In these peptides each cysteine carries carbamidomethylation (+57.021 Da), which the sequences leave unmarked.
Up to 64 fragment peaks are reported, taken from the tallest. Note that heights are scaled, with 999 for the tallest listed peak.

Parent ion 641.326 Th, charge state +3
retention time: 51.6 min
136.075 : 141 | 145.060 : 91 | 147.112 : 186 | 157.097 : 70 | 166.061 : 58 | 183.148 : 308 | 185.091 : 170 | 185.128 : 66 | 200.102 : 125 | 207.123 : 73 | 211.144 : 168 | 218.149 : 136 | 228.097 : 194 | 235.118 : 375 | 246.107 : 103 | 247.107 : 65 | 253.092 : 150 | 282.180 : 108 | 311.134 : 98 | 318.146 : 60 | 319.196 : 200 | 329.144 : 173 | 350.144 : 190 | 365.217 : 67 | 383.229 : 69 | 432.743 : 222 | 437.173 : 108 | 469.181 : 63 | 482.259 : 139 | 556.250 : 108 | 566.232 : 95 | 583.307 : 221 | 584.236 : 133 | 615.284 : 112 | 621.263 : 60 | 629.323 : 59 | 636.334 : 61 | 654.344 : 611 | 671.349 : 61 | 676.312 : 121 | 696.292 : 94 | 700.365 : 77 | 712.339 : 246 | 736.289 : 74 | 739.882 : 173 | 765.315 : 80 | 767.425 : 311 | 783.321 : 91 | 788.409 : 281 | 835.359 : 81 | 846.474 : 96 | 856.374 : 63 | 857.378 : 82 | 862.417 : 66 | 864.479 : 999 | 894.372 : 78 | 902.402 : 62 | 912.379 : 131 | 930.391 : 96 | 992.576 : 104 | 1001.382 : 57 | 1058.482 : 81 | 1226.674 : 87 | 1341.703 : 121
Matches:
1. SGTTPHDSFKPLATYTAK [99%]
Mods: none
Measured neutral mass: 1920.956 Da
Annotated peaks: {"147.11": "y_1", "218.15": "y_2", "319.20": "y_3", "482.26": "y_4", "583.31": "y_5", "654.34": "y_6", "767.43": "y_7", "864.48": "y_8", "432.74": "y_8^2", "992.58": "y_9", "1226.67": "y_11", "1341.70": "y_12", "671.35": "y_12^2", "739.88": "y_13^2", "788.41": "y_14^2", "145.06": "b_2", "246.11": "b_3", "696.29": "b_7", "783.32": "b_8", "930.39": "b_9", "1058.48": "b_10", "636.33": "y_6-H2O", "846.47": "y_8-H2O", "228.10": "b_3-H2O", "329.14": "b_4-H2O", "765.32": "b_8-H2O", "912.38": "b_9-H2O", "712.34": "b_14-NH3^2", "902.40": "a_9", "183.15": "internal PL-CO", "185.13": "internal LA", "207.12": "internal PH-CO", "211.14": "internal PL", "235.12": "internal PH", "253.09": "internal HD", "282.18": "internal PLA", "350.14": "internal PHD", "383.23": "internal PLAT", "437.17": "internal PHDS", "136.08": "immonium Y"}

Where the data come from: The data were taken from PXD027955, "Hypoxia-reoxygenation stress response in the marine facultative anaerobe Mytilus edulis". Source species: Mytilus edulis. Sample conditions: material: digestive gland mitochondria; extract: phosphoprotein enrichment; treatment: normoxic control. Enzyme used for proteolysis: trypsin. Instrument = Q Exactive.